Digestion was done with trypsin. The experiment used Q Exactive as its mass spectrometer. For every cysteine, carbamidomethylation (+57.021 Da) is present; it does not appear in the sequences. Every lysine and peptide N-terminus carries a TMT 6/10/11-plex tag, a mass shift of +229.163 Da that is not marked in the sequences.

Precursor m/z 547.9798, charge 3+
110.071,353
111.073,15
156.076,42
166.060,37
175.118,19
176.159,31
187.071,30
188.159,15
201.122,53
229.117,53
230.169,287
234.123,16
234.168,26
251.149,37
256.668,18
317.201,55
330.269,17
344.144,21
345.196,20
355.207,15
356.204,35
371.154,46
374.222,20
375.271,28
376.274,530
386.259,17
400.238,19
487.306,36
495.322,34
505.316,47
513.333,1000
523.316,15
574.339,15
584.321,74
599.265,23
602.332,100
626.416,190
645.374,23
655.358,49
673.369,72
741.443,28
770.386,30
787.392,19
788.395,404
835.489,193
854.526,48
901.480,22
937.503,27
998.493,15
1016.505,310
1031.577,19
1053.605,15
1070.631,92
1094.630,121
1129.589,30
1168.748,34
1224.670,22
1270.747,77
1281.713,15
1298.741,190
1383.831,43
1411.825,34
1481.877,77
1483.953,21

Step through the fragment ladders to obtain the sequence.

The 3+ precursor ion, m/z 547.9798, has neutral mass 1640.918 Da.

The y-ion series, read from the C-terminus, with a start of 19.018 (water plus a proton):
y1 376.274: +357.256 = K(+229.16)
y2 513.333: +137.059 = H
y3 626.416: +113.083 = L/I
y4 741.443: +115.027 = D
y5 854.526: +113.083 = L/I
y? 1224.670: +370.144 = an unassigned stretch
What remains between the final y ion and the whole peptide (MH+)? 417.25 = a gap consistent with S + T, after taking off the terminal +229.16

Here is the b series, read from the N-terminus and starting from a proton (1.007):
b1 317.201: +316.194 = S with the terminal +229.16
b? 602.332: +285.131 = a gap consistent with E + R, or V + W
b? 673.369: +71.037 = A
b? 788.395: +115.026 = D
b? 901.480: +113.085 = L/I
b? 1016.505: +115.025 = D
b? 1129.589: +113.084 = L/I
The whole peptide (MH+ - H2O) lies 494.33 above the last b ion, matching a gap consistent with H + K(+229.16)

Across the two ladders, b 317.201 to the complement of y 1224.670: 101.06 = T
Across the two ladders, b 602.332 to the complement of y 1224.670: 184.07 = a gap consistent with P + S

Putting the steps together: ST[184.07]ADLDLHK. This is not a full sequence. I and L are not distinguished.

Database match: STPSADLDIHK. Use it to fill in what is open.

- PS: calculated 184.085, observed 184.07
Calculated mass 1640.914 Da; observed 1640.918 Da.

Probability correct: 0.99
Assigned peaks:
376.274 → y1 +K
513.333 → y2 +H
626.416 → y3 +I
741.443 → y4 +D
854.526 → y5 +L
1224.670 → y9
317.201 → b1 +S
602.332 → b4 +TPS
673.369 → b5 +A
788.395 → b6 +D
901.480 → b7 +L
1016.505 → b8 +D
1129.589 → b9 +I
495.322 → y2-18
400.238 → b2-18
584.321 → b4-18
655.358 → b5-18
770.386 → b6-18
998.493 → b8-18
487.306 → a3
574.339 → a4
645.374 → a5
187.071 → int. AD
201.122 → int. DL-28
229.117 → int. DL
251.149 → int. IH
344.144 → int. DLD
371.154 → int. PSAD
599.265 → int. PSADLD
110.071 → immonium H
230.169 → whole tag
111.073 → immonium H+i